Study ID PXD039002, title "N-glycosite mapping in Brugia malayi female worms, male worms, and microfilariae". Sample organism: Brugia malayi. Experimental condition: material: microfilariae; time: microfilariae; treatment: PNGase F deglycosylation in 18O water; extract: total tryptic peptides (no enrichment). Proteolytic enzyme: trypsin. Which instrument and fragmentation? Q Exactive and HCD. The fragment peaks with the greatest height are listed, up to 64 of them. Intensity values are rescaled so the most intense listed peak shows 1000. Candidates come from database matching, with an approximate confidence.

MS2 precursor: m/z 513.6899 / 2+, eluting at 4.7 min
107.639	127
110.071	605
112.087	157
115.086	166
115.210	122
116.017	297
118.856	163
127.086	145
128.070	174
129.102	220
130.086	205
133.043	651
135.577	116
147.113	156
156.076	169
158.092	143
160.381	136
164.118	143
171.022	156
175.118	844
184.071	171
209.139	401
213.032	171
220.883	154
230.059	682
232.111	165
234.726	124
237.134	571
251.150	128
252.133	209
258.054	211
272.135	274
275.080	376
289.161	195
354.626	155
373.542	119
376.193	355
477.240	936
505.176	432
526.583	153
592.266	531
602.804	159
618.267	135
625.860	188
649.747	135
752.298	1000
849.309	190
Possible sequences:
- C[+57.0215]NC[+57.0215]DTSNR: 99%
Modifications: carbamidomethylation on C1 and carbamidomethylation on C3
Formula: C35H59N15O17S2
Neutral mass: 1025.365 Da
Peak labels: imm R-NH3 112.087 | a(1) 133.043 | y(1)-NH3 158.092 | y(1) 175.118 | b(2)-NH3 258.054 | y(2)-NH3 272.135 | b(2) 275.080 | y(2) 289.161 | y(3) 376.193 | y(4) 477.240 | parent-NH3²⁺ 505.176 | y(5) 592.266 | y(6) 752.298 | y(7)-NH3 849.309